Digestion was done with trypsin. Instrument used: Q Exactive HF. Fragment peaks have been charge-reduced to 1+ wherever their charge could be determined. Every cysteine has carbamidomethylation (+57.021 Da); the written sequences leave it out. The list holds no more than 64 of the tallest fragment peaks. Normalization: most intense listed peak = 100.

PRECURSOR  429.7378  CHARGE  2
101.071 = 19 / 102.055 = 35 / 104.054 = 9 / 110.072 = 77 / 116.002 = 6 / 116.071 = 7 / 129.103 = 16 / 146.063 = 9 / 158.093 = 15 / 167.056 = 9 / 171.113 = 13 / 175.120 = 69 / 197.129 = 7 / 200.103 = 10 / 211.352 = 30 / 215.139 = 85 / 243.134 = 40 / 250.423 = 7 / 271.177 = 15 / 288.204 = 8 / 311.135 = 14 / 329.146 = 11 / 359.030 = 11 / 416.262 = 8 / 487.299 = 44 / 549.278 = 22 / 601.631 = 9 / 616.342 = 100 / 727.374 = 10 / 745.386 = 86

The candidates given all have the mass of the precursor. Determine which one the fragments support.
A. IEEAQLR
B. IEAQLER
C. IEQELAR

A = IEEAQLR. In terms of matched b and y ions, the counts are 7 for A, 4 for B and 4 for C.

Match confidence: 0.99
Ions assigned:
101.071 Imm-Q
102.055 Imm-E
158.093 y1-NH3
175.120 y1
200.103 internal AQ
215.139 a2
243.134 b2
271.177 y2-NH3
288.204 y2
311.135 internal EAQ-H2O
329.146 internal EAQ
416.262 y3
487.299 y4
616.342 y5
727.374 y6-H2O
745.386 y6